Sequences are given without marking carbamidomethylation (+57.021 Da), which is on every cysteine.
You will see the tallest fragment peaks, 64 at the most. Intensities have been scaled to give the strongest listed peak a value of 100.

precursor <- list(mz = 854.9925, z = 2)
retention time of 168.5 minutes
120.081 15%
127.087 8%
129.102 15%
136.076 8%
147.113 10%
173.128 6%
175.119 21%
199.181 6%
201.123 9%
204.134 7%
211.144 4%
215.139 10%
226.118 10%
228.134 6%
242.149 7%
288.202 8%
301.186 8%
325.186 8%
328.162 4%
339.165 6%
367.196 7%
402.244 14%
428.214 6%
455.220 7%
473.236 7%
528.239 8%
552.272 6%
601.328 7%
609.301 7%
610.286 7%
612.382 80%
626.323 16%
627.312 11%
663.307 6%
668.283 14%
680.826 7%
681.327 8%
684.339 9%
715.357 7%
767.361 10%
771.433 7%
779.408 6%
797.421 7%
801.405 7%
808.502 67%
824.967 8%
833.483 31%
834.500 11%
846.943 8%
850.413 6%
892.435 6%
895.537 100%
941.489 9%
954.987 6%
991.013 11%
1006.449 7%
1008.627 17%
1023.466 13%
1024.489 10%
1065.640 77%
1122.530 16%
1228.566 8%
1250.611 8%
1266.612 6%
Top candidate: [Carbamyl]-VTGTNKGISPVPINLR
ID confidence: 98%
PTMs: carbamylation on the N-terminus; Formula: C74H129N23O23; Theoretical neutral mass: 1707.9632 Da; Share of listed intensity explained: 53%; Bond coverage: 8 of 15; Observed mass: 1707.970 Da
Peak identities:
| m/z | ion |
|---|---|
| 895.537 | y(8) |
| 612.382 | y(5) |
| 1065.640 | y(10) |
| 808.502 | y(7) |
| 175.119 | y(1) |
| 1008.627 | y(9) |
| 626.323 | b(6)-18 |
| 402.244 | y(3) |
| 627.312 | b(6)-17 |
| 226.118 | b(2)-18 |
| 201.123 | internal-IS |
| 288.202 | y(2) |
| 325.186 | internal-PIN |
| 797.421 | b(8)-17 |
| 173.128 | internal-IS-28 |
| 228.134 | internal-IN |
| 211.144 | internal-PI |

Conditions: The sample analysed here came from Homo sapiens. Sample conditions: strain: LoVo. Proteolysis: trypsin. Dissociation method: HCD.